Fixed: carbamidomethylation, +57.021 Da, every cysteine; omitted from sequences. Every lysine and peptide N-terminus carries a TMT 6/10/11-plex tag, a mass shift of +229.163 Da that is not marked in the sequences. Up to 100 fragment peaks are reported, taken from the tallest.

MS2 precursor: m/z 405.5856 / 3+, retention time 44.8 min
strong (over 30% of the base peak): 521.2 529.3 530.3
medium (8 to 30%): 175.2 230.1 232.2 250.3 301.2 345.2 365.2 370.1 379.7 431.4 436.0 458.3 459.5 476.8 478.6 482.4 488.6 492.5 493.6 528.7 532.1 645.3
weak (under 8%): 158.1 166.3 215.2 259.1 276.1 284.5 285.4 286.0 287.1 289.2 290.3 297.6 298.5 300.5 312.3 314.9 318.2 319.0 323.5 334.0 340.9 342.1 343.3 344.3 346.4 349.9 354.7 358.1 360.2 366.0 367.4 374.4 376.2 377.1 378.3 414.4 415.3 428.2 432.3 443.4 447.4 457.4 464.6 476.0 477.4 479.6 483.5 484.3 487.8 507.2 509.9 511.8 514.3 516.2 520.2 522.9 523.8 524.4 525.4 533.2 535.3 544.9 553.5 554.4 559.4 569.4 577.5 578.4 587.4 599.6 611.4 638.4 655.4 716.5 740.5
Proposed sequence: LREELLGR
Chance of being right: 0.99
Formula: C50[13C]4H96N15[15N]O15
Monoisotopic mass: 1213.7346 Da
Explained intensity: 26%
Bonds covered: 7 of 7
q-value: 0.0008
From protein: Uncharacterized protein (PECAL_4P18720, A0A8J2SVE7)
Protein's organism: Pelagomonas calceolata
Precursor neutral mass: 1213.735 Da
Matched peaks:
- 175.2: y1
- 230.1: y4²⁺
- 232.2: y2
- 250.3: b2²⁺
- 343.3: b1
- 345.2: y3
- 379.7: b4²⁺
- 436.0: b5²⁺
- 458.3: y4
- 482.4: b2-NH3
- 483.5: b2-NH3 M+1
- 492.5: b6²⁺
- 521.2: b7²⁺
- 587.4: y5
- 716.5: y6

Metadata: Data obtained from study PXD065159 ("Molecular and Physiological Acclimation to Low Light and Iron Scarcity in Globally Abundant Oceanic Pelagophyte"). The origin of the sample is Pelagomonas calceolata. Sample details: strain: CCMP1756; material: cells; medium: Aquil synthetic seawater; mixed conditions: iron replete, deplete and resupply at high and low light, day and night, plus pooled reference; fraction: 9. The proteins were cleaved with trypsin. Precursors were fragmented using CID; instrument: LTQ Orbitrap Velos. Fragments were measured at unit resolution, so match them within 0.5 m/z.